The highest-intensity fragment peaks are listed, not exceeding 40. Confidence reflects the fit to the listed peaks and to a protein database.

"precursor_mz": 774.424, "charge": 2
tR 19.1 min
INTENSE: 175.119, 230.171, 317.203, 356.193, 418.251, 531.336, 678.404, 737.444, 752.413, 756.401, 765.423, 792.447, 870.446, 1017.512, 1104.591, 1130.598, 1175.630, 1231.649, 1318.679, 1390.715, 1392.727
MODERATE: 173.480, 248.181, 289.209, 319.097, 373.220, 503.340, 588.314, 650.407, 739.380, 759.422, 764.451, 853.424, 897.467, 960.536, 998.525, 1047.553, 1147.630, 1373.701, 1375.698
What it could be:
- [TMT6plex]-STLFNPASGAPTR [99%]
Modified residues: a TMT 6/10/11-plex tag on the N-terminus | Elemental formula: C65[13C]4H111N18[15N]O21 | Explained intensity: 71% | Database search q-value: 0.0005
Peak annotations:
175.119 y1
230.171 intact tag
289.209 a1
317.203 b1
356.193 y3-NH3
373.220 y3
418.251 b2
503.340 a3
531.336 b3
588.314 y6
650.407 a4
678.404 b4
739.380 y8-NH3
756.401 y8
764.451 a5
765.423 precursor-H2O++
792.447 b5
853.424 y9-NH3
870.446 y9
960.536 b7
1017.512 y10
1104.591 b9
1130.598 y11
1147.630 a10
1175.630 b10
1231.649 y12

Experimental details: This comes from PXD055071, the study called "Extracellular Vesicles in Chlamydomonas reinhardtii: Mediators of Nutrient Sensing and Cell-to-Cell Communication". The analysed material came from Chlamydomonas reinhardtii. The proteins underwent trypsin digestion. Acquisition details: instrument Orbitrap Fusion, fragmentation HCD.